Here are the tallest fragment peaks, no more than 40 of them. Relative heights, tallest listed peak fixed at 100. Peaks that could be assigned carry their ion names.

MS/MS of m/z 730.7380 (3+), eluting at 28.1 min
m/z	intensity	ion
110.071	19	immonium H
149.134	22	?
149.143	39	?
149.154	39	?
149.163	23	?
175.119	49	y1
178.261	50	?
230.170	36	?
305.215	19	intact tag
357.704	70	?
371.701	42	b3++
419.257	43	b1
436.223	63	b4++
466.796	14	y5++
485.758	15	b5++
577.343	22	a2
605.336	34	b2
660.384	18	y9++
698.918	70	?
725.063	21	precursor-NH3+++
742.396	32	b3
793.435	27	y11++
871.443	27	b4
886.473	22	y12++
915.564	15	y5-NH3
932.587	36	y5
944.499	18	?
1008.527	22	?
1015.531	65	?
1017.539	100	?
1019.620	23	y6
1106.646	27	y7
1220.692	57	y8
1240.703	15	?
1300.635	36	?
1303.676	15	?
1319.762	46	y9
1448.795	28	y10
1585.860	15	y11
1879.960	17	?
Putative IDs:
#1 (+304.21)-NWHEVNSSPVK(+304.21)ER: 99%
Molecular formula: C84[13C]14H154N24[15N]4O28
Mass error: +3.8 ppm
Matched intensity: 53%
Backbone bonds with an ion: 9 of 12
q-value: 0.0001
Protein match: Myomesin 2 (Myom2, Q14BI5)
Protein positions: 756-768
Organism: Mus musculus
Observed mass: 2189.192 Da
Order taken from the database: P9-E12

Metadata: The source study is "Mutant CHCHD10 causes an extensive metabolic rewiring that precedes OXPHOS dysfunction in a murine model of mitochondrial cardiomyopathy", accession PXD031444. Sample: Mus musculus. Sample details: material: heart. For digestion, trypsin was used. MS2 spectra: HCD, acquired on Orbitrap Fusion Lumos.